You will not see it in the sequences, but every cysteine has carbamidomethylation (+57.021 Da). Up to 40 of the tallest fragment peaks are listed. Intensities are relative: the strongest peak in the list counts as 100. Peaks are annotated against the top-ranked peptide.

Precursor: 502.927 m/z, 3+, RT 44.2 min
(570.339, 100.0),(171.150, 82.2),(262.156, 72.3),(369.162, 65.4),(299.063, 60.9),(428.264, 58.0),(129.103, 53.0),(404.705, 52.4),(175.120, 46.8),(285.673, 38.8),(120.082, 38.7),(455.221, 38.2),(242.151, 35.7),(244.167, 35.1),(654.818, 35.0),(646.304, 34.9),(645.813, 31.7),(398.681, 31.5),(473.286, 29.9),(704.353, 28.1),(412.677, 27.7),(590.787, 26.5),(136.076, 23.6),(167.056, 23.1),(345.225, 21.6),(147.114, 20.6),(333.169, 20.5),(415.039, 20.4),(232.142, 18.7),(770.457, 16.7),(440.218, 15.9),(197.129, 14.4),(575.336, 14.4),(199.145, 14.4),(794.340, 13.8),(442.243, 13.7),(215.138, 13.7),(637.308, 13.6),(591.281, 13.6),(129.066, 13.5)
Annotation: {"175.120": "y1", "345.225": "y3", "473.286": "y4", "570.339": "y5", "285.673": "y5 2+", "770.457": "y7", "590.787": "y11 2+", "654.818": "y12 2+", "704.353": "y13 2+", "199.145": "b2", "645.813": "y12-H2O 2+", "646.304": "y12-NH3 2+", "171.150": "a2"}
Best hit: VVQGSLDSLPQAVR + a calcium ion in place of two protons (+37.947 Da) (site open)
Conf.: 90%
Protein match: Phosphoenolpyruvate carboxykinase, cytosolic [GTP] (PCK1, P35558) | Residues: 15-28 | Protein's organism: Homo sapiens

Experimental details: Sample species: Homo sapiens. The protease here was trypsin. Instrument and fragmentation method: Q Exactive, HCD.